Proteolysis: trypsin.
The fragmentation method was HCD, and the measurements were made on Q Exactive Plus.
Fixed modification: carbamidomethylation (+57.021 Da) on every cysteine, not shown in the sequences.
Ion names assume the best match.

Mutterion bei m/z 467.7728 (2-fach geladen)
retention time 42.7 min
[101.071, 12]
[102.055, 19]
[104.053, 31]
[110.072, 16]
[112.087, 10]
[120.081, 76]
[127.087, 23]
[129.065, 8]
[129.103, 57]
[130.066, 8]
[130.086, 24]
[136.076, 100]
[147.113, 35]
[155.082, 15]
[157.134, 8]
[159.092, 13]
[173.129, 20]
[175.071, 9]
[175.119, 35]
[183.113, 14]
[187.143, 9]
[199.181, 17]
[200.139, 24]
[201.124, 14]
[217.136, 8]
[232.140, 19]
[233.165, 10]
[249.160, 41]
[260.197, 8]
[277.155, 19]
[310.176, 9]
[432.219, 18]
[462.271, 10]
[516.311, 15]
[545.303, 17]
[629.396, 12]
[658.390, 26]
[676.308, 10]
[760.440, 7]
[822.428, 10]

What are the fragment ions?
y1 (175.12) | y2 (232.14) | y4 (432.22) | y5 (545.30) | y6 (658.39) | b2 (277.16) | a2 (249.16) | imm E (102.06) | imm R-17 (112.09) | imm Y (136.08)

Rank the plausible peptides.
LYLLAEGR
Reliability: near certain